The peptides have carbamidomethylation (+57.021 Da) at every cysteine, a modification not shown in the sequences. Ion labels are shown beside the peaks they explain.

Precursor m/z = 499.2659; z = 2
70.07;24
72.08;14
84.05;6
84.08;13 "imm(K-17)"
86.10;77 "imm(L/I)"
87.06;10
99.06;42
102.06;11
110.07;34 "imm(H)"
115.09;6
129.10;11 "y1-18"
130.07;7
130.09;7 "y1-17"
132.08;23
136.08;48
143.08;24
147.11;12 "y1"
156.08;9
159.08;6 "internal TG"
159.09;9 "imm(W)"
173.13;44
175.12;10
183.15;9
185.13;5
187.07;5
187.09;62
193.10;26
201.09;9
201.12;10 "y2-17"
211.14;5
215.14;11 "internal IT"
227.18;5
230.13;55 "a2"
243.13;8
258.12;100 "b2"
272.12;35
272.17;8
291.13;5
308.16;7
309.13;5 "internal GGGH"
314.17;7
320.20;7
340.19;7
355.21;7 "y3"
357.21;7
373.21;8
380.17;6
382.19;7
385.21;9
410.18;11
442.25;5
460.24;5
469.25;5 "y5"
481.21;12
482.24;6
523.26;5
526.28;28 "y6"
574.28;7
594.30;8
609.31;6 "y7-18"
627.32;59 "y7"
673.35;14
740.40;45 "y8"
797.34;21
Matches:
1. AWITGGGHAK (prob. 99%)
Modifications: none; Molecular formula: C45H68N14O12; Matched intensity: 45%; Bonds covered: 6 of 9; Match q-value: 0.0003; Observed mass: 996.517 Da; Residues the ladder does not order: A1-W2, H8-A9

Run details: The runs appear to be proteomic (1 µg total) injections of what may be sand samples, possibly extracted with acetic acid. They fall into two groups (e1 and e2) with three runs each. The protease here was trypsin. Method used for fragmentation: HCD.